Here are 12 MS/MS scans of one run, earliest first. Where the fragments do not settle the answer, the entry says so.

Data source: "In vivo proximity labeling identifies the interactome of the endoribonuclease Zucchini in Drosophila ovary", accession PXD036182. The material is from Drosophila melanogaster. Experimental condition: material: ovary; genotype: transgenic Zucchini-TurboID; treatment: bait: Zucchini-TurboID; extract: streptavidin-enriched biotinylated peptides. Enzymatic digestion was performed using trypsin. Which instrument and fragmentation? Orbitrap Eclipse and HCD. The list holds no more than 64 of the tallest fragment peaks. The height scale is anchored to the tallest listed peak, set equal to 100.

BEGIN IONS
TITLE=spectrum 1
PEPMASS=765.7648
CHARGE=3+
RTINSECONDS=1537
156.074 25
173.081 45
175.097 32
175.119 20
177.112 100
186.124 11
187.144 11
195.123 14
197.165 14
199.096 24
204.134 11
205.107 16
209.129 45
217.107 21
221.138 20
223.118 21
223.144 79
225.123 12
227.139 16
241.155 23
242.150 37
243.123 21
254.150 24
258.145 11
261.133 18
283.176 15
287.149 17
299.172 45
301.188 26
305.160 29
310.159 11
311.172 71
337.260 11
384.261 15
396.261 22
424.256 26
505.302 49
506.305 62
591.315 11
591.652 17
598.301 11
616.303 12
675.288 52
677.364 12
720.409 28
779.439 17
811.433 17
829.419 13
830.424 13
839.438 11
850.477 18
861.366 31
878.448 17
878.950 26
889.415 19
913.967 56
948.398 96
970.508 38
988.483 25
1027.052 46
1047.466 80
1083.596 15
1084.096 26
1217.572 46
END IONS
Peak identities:
mz,ion
175.119,y1 +R
677.364,y13++
878.448,y17++
913.967,y18++ +A
970.508,y19++ +I
1027.052,y20++ +L
1083.596,y21++ +L
337.260,b3-H2O
878.950,y17++ M+1
1084.096,y21++ M+1
ID: KLLIAVTSDRGLC[+57.0215]GAVHTGVAR isolated at M+1, probable
Bonds covered: 7 of 21
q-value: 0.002

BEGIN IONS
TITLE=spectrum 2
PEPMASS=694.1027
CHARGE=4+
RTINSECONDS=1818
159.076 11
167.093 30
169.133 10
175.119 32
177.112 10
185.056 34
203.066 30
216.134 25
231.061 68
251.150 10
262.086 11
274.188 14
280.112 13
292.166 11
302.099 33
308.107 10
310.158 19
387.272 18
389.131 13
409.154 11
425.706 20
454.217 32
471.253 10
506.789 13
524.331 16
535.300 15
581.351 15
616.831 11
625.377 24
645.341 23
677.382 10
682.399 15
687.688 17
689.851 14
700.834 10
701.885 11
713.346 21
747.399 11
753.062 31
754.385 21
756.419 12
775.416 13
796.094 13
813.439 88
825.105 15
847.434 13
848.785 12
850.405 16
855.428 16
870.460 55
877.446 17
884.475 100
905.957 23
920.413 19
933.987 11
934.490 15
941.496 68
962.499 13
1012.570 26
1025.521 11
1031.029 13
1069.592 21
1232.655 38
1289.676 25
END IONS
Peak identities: -
ID: unassigned

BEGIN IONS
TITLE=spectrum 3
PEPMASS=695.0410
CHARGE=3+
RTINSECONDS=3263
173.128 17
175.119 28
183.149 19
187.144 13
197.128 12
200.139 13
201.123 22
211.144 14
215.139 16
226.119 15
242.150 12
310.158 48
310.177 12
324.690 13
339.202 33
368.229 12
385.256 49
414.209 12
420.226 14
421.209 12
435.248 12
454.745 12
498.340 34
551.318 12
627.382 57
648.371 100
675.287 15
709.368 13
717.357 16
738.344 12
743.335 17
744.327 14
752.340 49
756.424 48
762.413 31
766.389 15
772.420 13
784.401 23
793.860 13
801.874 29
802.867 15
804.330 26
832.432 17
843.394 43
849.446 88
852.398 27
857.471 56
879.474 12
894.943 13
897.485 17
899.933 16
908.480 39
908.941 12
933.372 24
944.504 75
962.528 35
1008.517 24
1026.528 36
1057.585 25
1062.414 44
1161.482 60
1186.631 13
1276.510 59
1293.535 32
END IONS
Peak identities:
mz,ion
175.119,y1 +R
385.256,y3 +PI
498.340,y4 +L
627.382,y5 +E
756.424,y6 +E
857.471,y7 +T
944.504,y8 +S
1057.585,y9 +L
1186.631,y10 +E
784.401,b6
897.485,b7 +L
1026.528,b8 +E
368.229,y3-NH3
709.368,b5-H2O
766.389,b6-H2O
879.474,b7-H2O
1008.517,b8-H2O
ID: ASLTK[+226.0776]GLELSTEELPIR, probable
Precursor error: -0.9 ppm
Bonds covered: 10 of 16
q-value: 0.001

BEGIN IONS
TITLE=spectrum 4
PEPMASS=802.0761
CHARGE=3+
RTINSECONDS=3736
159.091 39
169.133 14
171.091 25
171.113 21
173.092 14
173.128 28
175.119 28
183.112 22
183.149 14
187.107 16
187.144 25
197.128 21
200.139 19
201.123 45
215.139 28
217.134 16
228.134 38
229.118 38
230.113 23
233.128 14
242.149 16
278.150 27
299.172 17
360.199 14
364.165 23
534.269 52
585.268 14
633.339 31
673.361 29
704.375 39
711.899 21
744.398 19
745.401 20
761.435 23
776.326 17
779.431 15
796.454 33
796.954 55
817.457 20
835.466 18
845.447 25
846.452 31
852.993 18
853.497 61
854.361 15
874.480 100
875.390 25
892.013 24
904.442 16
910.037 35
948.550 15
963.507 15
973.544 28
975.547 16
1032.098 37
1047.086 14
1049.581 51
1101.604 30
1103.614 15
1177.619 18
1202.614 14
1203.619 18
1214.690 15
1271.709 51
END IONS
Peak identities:
mz,ion
175.119,y1 +R
360.199,y3 +AN
673.361,y6 +ALE
744.398,y7 +A
845.447,y8 +T
171.113,b2 +LG
159.091,imm W
745.401,y7 M+1
846.452,y8 M+1
ID: LGVMLVGWGGNN[+0.9840]GSTLTAALEANR isolated at M+2, likely; or LGVMLVGWGGN[+0.9840]NGSTLTAALEANR isolated at M+2, unlikely

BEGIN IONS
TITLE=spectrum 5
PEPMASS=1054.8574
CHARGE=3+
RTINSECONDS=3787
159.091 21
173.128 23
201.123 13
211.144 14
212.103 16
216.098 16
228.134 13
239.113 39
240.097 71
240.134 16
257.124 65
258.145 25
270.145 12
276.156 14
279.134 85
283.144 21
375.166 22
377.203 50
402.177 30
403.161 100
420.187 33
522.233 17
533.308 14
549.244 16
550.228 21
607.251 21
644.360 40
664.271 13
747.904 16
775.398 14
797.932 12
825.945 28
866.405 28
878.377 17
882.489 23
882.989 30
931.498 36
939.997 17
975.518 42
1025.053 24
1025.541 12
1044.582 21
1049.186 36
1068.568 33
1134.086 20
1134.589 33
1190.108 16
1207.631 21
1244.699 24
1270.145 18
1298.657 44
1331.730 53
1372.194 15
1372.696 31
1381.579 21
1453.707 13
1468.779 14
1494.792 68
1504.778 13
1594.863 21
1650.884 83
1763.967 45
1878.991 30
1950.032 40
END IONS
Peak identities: -
ID: no confident match

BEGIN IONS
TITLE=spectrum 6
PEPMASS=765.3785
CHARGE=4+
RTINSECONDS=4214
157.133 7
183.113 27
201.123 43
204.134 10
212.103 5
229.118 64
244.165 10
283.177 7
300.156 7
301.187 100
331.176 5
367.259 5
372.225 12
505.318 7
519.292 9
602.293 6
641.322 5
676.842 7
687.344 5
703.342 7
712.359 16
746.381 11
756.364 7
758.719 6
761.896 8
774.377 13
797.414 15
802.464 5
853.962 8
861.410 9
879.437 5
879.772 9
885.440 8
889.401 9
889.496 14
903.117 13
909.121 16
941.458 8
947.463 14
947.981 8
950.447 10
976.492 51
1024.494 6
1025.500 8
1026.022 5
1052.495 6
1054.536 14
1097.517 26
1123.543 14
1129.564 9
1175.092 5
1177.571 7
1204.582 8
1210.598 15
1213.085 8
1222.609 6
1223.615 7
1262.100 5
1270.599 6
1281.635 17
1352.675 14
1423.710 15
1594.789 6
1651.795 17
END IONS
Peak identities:
mz,ion
204.134,y2 +GK
301.187,y3 +P
372.225,y4 +A
519.292,y5 +F
950.447,y8 +C[+57.0215]RD
1097.517,y9 +F
1210.598,y10 +L
1281.635,y11 +A
641.322,y11++
1352.675,y12 +A
676.842,y12++
1423.710,y13 +A
712.359,y13++
761.896,y14++ +V
797.414,y15++ +A
947.981,y18++ +PGF
976.492,y19++ +G
1026.022,y20++ +V
1054.536,y21++ +G
229.118,b2 +LD
300.156,b3 +A
1213.085,b24++
1270.599,b25++ +D
283.177,y3-H2O
1204.582,b24-NH3++
1262.100,b25-NH3++
201.123,a2
212.103,int. GPG
ID: LDAGTFGTM[+57.0215]GVGPGFAVAAALFC[+57.0215]RDFAPGK, likely

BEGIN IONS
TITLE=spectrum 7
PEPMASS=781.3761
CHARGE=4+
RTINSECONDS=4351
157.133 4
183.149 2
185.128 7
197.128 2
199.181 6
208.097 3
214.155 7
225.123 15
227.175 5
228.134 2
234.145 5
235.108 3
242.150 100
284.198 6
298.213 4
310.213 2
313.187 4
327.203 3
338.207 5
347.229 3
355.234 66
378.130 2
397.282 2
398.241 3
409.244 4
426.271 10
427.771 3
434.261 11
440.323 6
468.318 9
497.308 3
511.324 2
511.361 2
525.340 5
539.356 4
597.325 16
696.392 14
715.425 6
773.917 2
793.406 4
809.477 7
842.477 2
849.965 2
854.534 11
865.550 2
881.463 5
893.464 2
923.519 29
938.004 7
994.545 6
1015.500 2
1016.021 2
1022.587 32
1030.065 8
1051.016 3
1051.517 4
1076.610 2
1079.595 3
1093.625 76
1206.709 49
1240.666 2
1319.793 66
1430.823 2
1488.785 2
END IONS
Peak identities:
mz,ion
1240.666,y10
793.406,y13++ +MDV
893.464,y15++ +SI
1015.500,y17++ +ED
1051.016,y18++ +A
1051.517,y18++ M+1
ID: [+57.0215]-FTIDC[+57.0215]TNIAEDSIMDVADFEKYIKAR, unlikely

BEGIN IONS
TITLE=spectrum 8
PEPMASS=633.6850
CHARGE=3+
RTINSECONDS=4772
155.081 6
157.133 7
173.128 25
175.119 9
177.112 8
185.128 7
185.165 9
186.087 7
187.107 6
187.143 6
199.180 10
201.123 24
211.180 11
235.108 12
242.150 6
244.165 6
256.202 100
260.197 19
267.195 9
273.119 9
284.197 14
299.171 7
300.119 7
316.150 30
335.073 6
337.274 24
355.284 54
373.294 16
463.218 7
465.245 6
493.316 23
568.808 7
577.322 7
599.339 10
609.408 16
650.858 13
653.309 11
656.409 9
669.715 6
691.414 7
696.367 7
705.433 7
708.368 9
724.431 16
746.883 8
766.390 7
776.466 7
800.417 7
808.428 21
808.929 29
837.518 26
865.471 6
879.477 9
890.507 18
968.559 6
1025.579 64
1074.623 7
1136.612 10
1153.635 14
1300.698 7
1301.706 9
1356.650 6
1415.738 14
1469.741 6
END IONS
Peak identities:
mz,ion
260.197,y2 +LK
187.143,y3++ +I
609.408,y5 +HV
724.431,y6 +D
837.518,y7 +L
968.559,y8 +M
1025.579,y9 +G
1153.635,y10 +Q
577.322,y10++
1300.698,y11 +F
650.858,y11++
1415.738,y12 +D
708.368,y12++
808.428,y14++ +SL
284.197,b2 +[+57.0215]-LL
599.339,b5 +SLD
1136.612,y10-NH3
568.808,y10-NH3++
256.202,a2
173.128,int. LS-CO
186.087,int. QG
201.123,int. LS
316.150,int. SLD
463.218,int. SLDF
465.245,int. LDHV
808.929,y14++ M+1
1301.706,y11 M+1
ID: [+57.0215]-LLSLDFQGMLDHVILK, possible

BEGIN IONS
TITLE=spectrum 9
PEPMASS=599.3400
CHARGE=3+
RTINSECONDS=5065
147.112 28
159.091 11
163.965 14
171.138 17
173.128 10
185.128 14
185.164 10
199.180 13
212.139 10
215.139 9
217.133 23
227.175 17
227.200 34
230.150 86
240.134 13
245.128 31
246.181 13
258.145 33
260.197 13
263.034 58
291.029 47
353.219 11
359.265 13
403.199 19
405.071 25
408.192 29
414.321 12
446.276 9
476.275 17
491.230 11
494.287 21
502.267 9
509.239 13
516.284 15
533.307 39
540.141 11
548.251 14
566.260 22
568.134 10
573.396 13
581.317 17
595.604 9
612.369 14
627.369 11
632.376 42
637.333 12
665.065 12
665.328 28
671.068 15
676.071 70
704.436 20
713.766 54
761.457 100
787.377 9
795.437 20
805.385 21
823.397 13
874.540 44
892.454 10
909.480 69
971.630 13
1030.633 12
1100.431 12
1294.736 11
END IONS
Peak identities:
mz,ion
147.112,y1 +K
246.181,y2 +V
359.265,y3 +L
573.396,y5 +TL
704.436,y6 +M
761.457,y7 +G
874.540,y8 +L
1030.633,y10 +GV
1294.736,y12 +YT
258.145,b2 +[+57.0215]-SL
502.267,b4 +PF
665.328,b5 +Y
823.397,b7 +TG
240.134,b2-H2O
805.385,b7-H2O
230.150,a2
637.333,a5
403.199,int. LGMT
408.192,int. PFY
509.239,int. PFYT
566.260,int. PFYTG
ID: [+57.0215]-SLPFYTGVLGMTLLVK, likely

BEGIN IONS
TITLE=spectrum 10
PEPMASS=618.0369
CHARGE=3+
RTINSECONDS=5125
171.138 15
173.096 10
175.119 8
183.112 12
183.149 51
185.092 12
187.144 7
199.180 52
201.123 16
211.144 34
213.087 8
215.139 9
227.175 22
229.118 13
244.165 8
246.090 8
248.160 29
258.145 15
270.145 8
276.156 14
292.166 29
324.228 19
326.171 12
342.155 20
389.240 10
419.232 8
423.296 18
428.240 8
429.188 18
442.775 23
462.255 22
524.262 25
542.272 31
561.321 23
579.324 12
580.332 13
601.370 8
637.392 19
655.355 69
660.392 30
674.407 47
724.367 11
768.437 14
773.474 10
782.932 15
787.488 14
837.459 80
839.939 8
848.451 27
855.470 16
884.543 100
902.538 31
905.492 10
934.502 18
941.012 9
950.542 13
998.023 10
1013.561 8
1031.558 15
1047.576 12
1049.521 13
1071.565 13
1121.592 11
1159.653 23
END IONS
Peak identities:
mz,ion
248.160,y2 +TK
462.255,y4 +VD
561.321,y5 +V
674.407,y6 +L
787.488,y7 +L
884.543,y8 +P
442.775,y8++
342.155,b2 +[+57.0215]-FH
429.188,b3 +S
542.272,b4 +I
655.355,b5 +L
768.437,b6 +I
855.470,b7 +S
428.240,b7++
524.262,b4-H2O
837.459,b7-H2O
419.232,b7-H2O++
950.542,b8-H2O
637.392,b11-H2O++
183.112,int. SI-H2O
183.149,int. IP-CO
199.180,int. IL-CO
201.123,int. SI
211.144,int. IP
227.175,int. IL
324.228,int. IPL
423.296,int. PLLV
ID: [+57.0215]-FHSILISIPLLVVDTK, possible; or FH[+57.0215]SILISIPLLVVDTK, unlikely

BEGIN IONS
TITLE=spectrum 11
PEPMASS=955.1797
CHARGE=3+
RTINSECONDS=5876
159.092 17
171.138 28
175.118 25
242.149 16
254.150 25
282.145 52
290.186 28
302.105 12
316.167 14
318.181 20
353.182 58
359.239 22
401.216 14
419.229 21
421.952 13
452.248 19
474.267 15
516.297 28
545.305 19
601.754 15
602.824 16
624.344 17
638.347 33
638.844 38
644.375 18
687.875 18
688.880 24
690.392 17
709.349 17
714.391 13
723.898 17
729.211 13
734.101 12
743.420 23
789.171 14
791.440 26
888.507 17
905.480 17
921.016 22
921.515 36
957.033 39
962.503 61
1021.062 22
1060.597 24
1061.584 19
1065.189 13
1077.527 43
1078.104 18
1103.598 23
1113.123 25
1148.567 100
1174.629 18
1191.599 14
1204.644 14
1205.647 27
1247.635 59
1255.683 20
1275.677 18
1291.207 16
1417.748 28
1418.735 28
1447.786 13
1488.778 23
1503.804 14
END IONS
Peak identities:
mz,ion
175.118,y1 +R
359.239,y3 +IA
474.267,y4 +D
545.305,y5 +A
644.375,y6 +V
791.440,y7 +F
905.480,y8 +N
962.503,y9 +G
1077.527,y10 +D
1148.567,y11 +A
1247.635,y12 +V
1417.748,y14 +GL
1488.778,y15 +A
888.507,b7
1205.647,b10 +IGM[+15.9949]
638.844,b11++ +A
723.898,b13++ +VA
1503.804,b14 +G
242.149,int. AVA
318.181,int. FVA
ID: IFTIEK[+42.0470]NIGM[+15.9949]AVAGLVADGNFVADIAR, likely

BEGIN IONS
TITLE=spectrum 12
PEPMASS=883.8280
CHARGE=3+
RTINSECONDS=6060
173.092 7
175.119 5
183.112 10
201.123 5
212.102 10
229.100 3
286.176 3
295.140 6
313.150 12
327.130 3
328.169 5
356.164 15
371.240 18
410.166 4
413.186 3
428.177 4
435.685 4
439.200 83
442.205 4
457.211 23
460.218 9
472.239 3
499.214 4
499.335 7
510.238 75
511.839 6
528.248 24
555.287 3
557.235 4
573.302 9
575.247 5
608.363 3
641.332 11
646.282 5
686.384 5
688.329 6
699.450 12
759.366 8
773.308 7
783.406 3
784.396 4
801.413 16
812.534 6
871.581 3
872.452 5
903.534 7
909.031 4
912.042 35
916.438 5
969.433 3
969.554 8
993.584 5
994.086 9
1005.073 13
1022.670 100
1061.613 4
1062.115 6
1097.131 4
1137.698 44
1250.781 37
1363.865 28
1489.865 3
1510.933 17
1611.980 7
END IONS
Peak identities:
mz,ion
175.119,y1 +R
371.240,y3 +PV
499.335,y4 +K
699.450,y6 +SL
812.534,y7 +L
1022.670,y9 +PL
511.839,y9++
1137.698,y10 +D
1250.781,y11 +L
1363.865,y12 +L
1510.933,y13 +F
1611.980,y14 +T
912.042,y16++ +PN
969.554,y17++ +D
1005.073,y18++ +A
1061.613,y19++ +L
1097.131,y20++ +A
356.164,b3 +C[+39.9949]IV
457.211,b4 +T
528.248,b5 +A
641.332,b6 +L
903.534,y16-NH3++
439.200,b4-H2O
510.238,b5-H2O
229.100,a2
328.169,a3
173.092,int. TA
183.112,int. VT-H2O
201.123,int. VT
212.102,int. PN
286.176,int. TAL
295.140,int. PNT-H2O
313.150,int. PNT
327.130,int. DPN
428.177,int. DPNT
460.218,int. PNTF
573.302,int. PNTFL
686.384,int. PNTFLL
1062.115,y19++ M+1
ID: C[+39.9949]IVTALADPNTFLLDPLLSLKPVR, likely